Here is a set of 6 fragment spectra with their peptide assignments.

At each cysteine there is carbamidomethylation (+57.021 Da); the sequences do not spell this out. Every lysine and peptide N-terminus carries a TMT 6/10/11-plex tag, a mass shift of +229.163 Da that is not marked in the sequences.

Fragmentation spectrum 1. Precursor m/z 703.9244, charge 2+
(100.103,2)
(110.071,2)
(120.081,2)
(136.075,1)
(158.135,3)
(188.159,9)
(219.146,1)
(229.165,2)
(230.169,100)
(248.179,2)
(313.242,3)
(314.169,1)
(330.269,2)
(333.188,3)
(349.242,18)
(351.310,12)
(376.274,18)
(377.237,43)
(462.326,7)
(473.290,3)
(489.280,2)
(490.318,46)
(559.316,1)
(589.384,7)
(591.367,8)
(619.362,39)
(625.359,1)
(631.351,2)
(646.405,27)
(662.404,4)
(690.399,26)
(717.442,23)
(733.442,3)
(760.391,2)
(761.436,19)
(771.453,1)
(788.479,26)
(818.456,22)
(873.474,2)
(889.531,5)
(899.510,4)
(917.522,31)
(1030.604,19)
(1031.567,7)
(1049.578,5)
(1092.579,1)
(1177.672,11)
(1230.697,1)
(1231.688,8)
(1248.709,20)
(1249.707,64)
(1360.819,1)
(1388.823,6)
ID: FLEAAGVNK (0.99)
Fragment matches:
(100.103,2) = ?
(110.071,2) = ?
(120.081,2) = immonium F
(136.075,1) = ?
(158.135,3) = ?
(188.159,9) = ?
(219.146,1) = ?
(229.165,2) = ?
(230.169,100) = whole tag
(248.179,2) = ?
(313.242,3) = ?
(314.169,1) = int. LEA
(330.269,2) = ?
(333.188,3) = ?
(349.242,18) = a(1)
(351.310,12) = ?
(376.274,18) = y(1)
(377.237,43) = b(1)
(462.326,7) = a(2)
(473.290,3) = y(2)-NH3
(489.280,2) = ?
(490.318,46) = b(2)
(559.316,1) = ?
(589.384,7) = y(3)
(591.367,8) = a(3)
(619.362,39) = b(3)
(625.359,1) = ?
(631.351,2) = ?
(646.405,27) = y(4)
(662.404,4) = a(4)
(690.399,26) = b(4)
(717.442,23) = y(5)
(733.442,3) = a(5)
(760.391,2) = ?
(761.436,19) = b(5)
(771.453,1) = y(6)-NH3
(788.479,26) = y(6)
(818.456,22) = b(6)
(873.474,2) = ?
(889.531,5) = a(7)
(899.510,4) = b(7)-H2O
(917.522,31) = b(7)
(1030.604,19) = y(8)
(1031.567,7) = b(8)
(1049.578,5) = ?
(1092.579,1) = ?
(1177.672,11) = ?
(1230.697,1) = ?
(1231.688,8) = ?
(1248.709,20) = ?
(1249.707,64) = ?
(1360.819,1) = ?
(1388.823,6) = ?

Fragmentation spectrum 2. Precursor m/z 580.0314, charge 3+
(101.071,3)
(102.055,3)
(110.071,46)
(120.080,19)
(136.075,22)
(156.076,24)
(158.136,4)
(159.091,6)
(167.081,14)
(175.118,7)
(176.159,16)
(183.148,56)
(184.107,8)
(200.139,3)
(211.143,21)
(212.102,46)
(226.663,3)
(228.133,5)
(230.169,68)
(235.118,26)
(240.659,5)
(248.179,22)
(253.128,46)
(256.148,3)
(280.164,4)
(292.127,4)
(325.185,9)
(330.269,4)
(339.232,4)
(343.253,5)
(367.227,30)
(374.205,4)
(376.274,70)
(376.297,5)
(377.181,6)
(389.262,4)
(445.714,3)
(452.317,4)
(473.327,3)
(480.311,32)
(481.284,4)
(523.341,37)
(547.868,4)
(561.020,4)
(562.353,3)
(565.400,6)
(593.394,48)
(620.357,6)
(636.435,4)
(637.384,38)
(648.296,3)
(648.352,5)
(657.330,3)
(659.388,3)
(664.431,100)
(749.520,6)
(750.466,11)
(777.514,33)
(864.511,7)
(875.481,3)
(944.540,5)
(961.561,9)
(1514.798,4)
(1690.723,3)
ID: HILALPNLNFK (0.99)
Fragment matches:
(101.071,3) = ?
(102.055,3) = ?
(110.071,46) = immonium H
(120.080,19) = immonium F
(136.075,22) = ?
(156.076,24) = ?
(158.136,4) = ?
(159.091,6) = ?
(167.081,14) = ?
(175.118,7) = ?
(176.159,16) = ?
(183.148,56) = int. LP-CO
(184.107,8) = int. PN-CO
(200.139,3) = int. NL-CO
(211.143,21) = int. LP
(212.102,46) = int. PN
(226.663,3) = ?
(228.133,5) = int. NL
(230.169,68) = whole tag
(235.118,26) = ?
(240.659,5) = b(2)^2
(248.179,22) = ?
(253.128,46) = ?
(256.148,3) = ?
(280.164,4) = ?
(292.127,4) = ?
(325.185,9) = int. LPN
(330.269,4) = ?
(339.232,4) = a(1)
(343.253,5) = ?
(367.227,30) = b(1)
(374.205,4) = ?
(376.274,70) = y(1)
(376.297,5) = ?
(377.181,6) = ?
(389.262,4) = b(5)^2
(445.714,3) = ?
(452.317,4) = a(2)
(473.327,3) = ?
(480.311,32) = b(2)
(481.284,4) = y(6)^2
(523.341,37) = y(2)
(547.868,4) = ?
(561.020,4) = ?
(562.353,3) = ?
(565.400,6) = a(3)
(593.394,48) = b(3)
(620.357,6) = y(3)-NH3
(636.435,4) = a(4)
(637.384,38) = y(3)
(648.296,3) = ?
(648.352,5) = ?
(657.330,3) = ?
(659.388,3) = ?
(664.431,100) = b(4)
(749.520,6) = a(5)
(750.466,11) = y(4)
(777.514,33) = b(5)
(864.511,7) = y(5)
(875.481,3) = ?
(944.540,5) = y(6)-NH3
(961.561,9) = y(6)
(1514.798,4) = ?
(1690.723,3) = ?

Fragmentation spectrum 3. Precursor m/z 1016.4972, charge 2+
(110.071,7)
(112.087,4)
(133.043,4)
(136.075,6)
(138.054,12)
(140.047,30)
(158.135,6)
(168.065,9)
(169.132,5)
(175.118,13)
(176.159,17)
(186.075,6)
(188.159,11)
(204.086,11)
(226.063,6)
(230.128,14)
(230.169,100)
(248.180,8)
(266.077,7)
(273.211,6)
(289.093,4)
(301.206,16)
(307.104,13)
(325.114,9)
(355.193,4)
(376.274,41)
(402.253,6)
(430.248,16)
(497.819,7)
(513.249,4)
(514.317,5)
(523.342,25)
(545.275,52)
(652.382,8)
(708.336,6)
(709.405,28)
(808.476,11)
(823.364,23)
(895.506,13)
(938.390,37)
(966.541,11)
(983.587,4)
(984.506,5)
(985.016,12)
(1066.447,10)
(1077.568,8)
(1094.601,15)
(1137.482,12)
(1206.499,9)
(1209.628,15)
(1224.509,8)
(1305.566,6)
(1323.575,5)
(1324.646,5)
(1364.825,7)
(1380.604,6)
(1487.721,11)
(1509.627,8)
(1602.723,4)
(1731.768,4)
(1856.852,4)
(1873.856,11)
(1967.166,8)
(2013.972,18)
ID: AEDYDDQASVGEFK (0.99)
Fragment matches:
(110.071,7) = ?
(112.087,4) = ?
(133.043,4) = ?
(136.075,6) = immonium Y
(138.054,12) = ?
(140.047,30) = ?
(158.135,6) = ?
(168.065,9) = ?
(169.132,5) = ?
(175.118,13) = ?
(176.159,17) = ?
(186.075,6) = ?
(188.159,11) = ?
(204.086,11) = ?
(226.063,6) = ?
(230.128,14) = ?
(230.169,100) = whole tag
(248.180,8) = ?
(266.077,7) = ?
(273.211,6) = a(1)
(289.093,4) = ?
(301.206,16) = b(1)
(307.104,13) = ?
(325.114,9) = ?
(355.193,4) = ?
(376.274,41) = y(1)
(402.253,6) = a(2)
(430.248,16) = b(2)
(497.819,7) = ?
(513.249,4) = ?
(514.317,5) = ?
(523.342,25) = y(2)
(545.275,52) = b(3)
(652.382,8) = y(3)
(708.336,6) = b(4)
(709.405,28) = y(4)
(808.476,11) = y(5)
(823.364,23) = b(5)
(895.506,13) = y(6)
(938.390,37) = b(6)
(966.541,11) = y(7)
(983.587,4) = ?
(984.506,5) = ?
(985.016,12) = ?
(1066.447,10) = b(7)
(1077.568,8) = y(8)-NH3
(1094.601,15) = y(8)
(1137.482,12) = b(8)
(1206.499,9) = b(9)-H2O
(1209.628,15) = y(9)
(1224.509,8) = b(9)
(1305.566,6) = b(10)-H2O
(1323.575,5) = b(10)
(1324.646,5) = y(10)
(1364.825,7) = ?
(1380.604,6) = b(11)
(1487.721,11) = y(11)
(1509.627,8) = ?
(1602.723,4) = ?
(1731.768,4) = y(13)
(1856.852,4) = ?
(1873.856,11) = ?
(1967.166,8) = ?
(2013.972,18) = ?

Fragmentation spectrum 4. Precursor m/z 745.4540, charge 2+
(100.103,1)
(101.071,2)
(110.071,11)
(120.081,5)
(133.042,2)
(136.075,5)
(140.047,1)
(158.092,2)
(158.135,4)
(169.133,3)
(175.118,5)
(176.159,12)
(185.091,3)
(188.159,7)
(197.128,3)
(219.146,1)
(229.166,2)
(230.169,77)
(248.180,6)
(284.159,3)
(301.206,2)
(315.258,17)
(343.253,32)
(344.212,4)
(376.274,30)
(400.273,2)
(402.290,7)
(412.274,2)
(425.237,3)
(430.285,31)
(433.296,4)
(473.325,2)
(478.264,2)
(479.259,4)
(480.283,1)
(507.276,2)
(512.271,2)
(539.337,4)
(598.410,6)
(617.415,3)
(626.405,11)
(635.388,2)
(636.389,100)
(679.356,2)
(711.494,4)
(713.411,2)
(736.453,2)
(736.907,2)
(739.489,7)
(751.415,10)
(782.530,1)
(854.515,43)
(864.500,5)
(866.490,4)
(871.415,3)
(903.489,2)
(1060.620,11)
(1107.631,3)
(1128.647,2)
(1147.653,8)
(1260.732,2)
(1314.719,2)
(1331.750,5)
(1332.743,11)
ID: LSPVIDPYK (0.99)
Fragment matches:
(100.103,1) = ?
(101.071,2) = ?
(110.071,11) = ?
(120.081,5) = ?
(133.042,2) = ?
(136.075,5) = immonium Y
(140.047,1) = ?
(158.092,2) = ?
(158.135,4) = ?
(169.133,3) = int. PV-CO
(175.118,5) = ?
(176.159,12) = ?
(185.091,3) = int. SP
(188.159,7) = ?
(197.128,3) = int. PV
(219.146,1) = ?
(229.166,2) = ?
(230.169,77) = whole tag
(248.180,6) = ?
(284.159,3) = int. SPV
(301.206,2) = ?
(315.258,17) = a(1)
(343.253,32) = b(1)
(344.212,4) = ?
(376.274,30) = y(1)
(400.273,2) = ?
(402.290,7) = a(2)
(412.274,2) = b(2)-H2O
(425.237,3) = int. PVID
(430.285,31) = b(2)
(433.296,4) = ?
(473.325,2) = ?
(478.264,2) = ?
(479.259,4) = ?
(480.283,1) = ?
(507.276,2) = ?
(512.271,2) = ?
(539.337,4) = y(2)
(598.410,6) = a(4)
(617.415,3) = ?
(626.405,11) = b(4)
(635.388,2) = ?
(636.389,100) = y(3)
(679.356,2) = ?
(711.494,4) = a(5)
(713.411,2) = ?
(736.453,2) = p-H2O^2
(736.907,2) = ?
(739.489,7) = b(5)
(751.415,10) = y(4)
(782.530,1) = ?
(854.515,43) = b(6)
(864.500,5) = y(5)
(866.490,4) = ?
(871.415,3) = ?
(903.489,2) = ?
(1060.620,11) = y(7)
(1107.631,3) = ?
(1128.647,2) = ?
(1147.653,8) = y(8)
(1260.732,2) = ?
(1314.719,2) = ?
(1331.750,5) = ?
(1332.743,11) = ?

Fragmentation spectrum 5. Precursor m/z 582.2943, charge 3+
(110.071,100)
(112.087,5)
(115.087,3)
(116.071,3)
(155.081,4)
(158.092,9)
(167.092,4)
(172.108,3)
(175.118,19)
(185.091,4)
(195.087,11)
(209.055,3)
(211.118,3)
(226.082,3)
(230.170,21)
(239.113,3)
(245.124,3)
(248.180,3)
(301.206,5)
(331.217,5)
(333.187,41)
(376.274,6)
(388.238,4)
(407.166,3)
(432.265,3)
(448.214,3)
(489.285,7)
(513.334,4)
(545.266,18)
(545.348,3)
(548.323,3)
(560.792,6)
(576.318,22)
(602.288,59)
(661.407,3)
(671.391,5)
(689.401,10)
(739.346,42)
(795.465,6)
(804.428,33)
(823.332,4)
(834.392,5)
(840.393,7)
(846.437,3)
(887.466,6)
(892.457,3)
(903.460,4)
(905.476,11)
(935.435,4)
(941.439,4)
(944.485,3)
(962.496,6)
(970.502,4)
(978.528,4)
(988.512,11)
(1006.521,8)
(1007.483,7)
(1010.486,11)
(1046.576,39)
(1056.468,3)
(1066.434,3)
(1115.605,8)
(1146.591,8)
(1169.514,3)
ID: ASTSLDTTHGPDTGR (0.99)
Fragment matches:
(110.071,100) = immonium H
(112.087,5) = immonium R-NH3
(115.087,3) = ?
(116.071,3) = ?
(155.081,4) = int. GP
(158.092,9) = y(1)-NH3
(167.092,4) = int. HG-CO
(172.108,3) = ?
(175.118,19) = y(1)
(185.091,4) = ?
(195.087,11) = int. HG
(209.055,3) = ?
(211.118,3) = int. TH-CO
(226.082,3) = ?
(230.170,21) = whole tag
(239.113,3) = int. TH
(245.124,3) = ?
(248.180,3) = ?
(301.206,5) = b(1)
(331.217,5) = ?
(333.187,41) = y(3)
(376.274,6) = ?
(388.238,4) = b(2)
(407.166,3) = int. HGPD
(432.265,3) = ?
(448.214,3) = y(4)
(489.285,7) = b(3)
(513.334,4) = ?
(545.266,18) = y(5)
(545.348,3) = ?
(548.323,3) = a(4)
(560.792,6) = ?
(576.318,22) = b(4)
(602.288,59) = y(6)
(661.407,3) = a(5)
(671.391,5) = b(5)-H2O
(689.401,10) = b(5)
(739.346,42) = y(7)
(795.465,6) = ?
(804.428,33) = b(6)
(823.332,4) = ?
(834.392,5) = ?
(840.393,7) = y(8)
(846.437,3) = ?
(887.466,6) = b(7)-H2O
(892.457,3) = ?
(903.460,4) = ?
(905.476,11) = b(7)
(935.435,4) = ?
(941.439,4) = y(9)
(944.485,3) = ?
(962.496,6) = ?
(970.502,4) = ?
(978.528,4) = a(8)
(988.512,11) = b(8)-H2O
(1006.521,8) = b(8)
(1007.483,7) = ?
(1010.486,11) = ?
(1046.576,39) = ?
(1056.468,3) = y(10)
(1066.434,3) = ?
(1115.605,8) = ?
(1146.591,8) = ?
(1169.514,3) = ?

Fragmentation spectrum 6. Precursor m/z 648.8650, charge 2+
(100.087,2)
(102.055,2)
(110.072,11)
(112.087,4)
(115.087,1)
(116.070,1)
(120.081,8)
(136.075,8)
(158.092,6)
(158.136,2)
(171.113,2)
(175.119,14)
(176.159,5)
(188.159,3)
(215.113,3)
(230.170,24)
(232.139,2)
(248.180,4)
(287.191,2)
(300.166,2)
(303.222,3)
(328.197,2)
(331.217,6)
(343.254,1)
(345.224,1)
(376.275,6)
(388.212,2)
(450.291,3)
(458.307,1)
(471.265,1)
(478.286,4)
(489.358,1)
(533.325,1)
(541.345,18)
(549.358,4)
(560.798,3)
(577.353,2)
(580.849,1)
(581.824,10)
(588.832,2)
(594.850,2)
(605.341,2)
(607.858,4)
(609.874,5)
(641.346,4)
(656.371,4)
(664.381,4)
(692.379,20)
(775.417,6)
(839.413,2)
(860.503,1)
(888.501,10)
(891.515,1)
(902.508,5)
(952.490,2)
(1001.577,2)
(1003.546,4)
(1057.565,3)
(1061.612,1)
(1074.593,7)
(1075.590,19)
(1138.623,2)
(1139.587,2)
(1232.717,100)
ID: TFVDM[+15.9949]LIGR (0.99)
Fragment matches:
(100.087,2) = ?
(102.055,2) = ?
(110.072,11) = ?
(112.087,4) = immonium R-NH3
(115.087,1) = ?
(116.070,1) = ?
(120.081,8) = immonium F
(136.075,8) = ?
(158.092,6) = y(1)-NH3
(158.136,2) = ?
(171.113,2) = ?
(175.119,14) = y(1)
(176.159,5) = ?
(188.159,3) = ?
(215.113,3) = y(2)-NH3
(230.170,24) = whole tag
(232.139,2) = y(2)
(248.180,4) = ?
(287.191,2) = ?
(300.166,2) = ?
(303.222,3) = a(1)
(328.197,2) = y(3)-NH3
(331.217,6) = b(1)
(343.254,1) = ?
(345.224,1) = y(3)
(376.275,6) = ?
(388.212,2) = ?
(450.291,3) = a(2)
(458.307,1) = y(4)
(471.265,1) = ?
(478.286,4) = b(2)
(489.358,1) = ?
(533.325,1) = ?
(541.345,18) = y(5)-CH4SO
(549.358,4) = a(3)
(560.798,3) = ?
(577.353,2) = b(3)
(580.849,1) = ?
(581.824,10) = ?
(588.832,2) = ?
(594.850,2) = ?
(605.341,2) = y(5)
(607.858,4) = ?
(609.874,5) = ?
(641.346,4) = ?
(656.371,4) = y(6)-CH4SO
(664.381,4) = a(4)
(692.379,20) = b(4)
(775.417,6) = b(5)-CH4SO
(839.413,2) = b(5)
(860.503,1) = ?
(888.501,10) = b(6)-CH4SO
(891.515,1) = ?
(902.508,5) = y(8)-CH4SO
(952.490,2) = b(6)
(1001.577,2) = b(7)-CH4SO
(1003.546,4) = ?
(1057.565,3) = ?
(1061.612,1) = ?
(1074.593,7) = ?
(1075.590,19) = ?
(1138.623,2) = ?
(1139.587,2) = ?
(1232.717,100) = ?

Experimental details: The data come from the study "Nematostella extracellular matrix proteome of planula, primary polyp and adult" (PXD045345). Material from Nematostella vectensis was analysed. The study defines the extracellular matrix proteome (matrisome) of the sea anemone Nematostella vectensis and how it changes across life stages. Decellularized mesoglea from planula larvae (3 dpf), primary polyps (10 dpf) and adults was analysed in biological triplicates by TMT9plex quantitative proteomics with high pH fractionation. enzyme=trypsin. Tandem mass spectra were obtained on Q Exactive.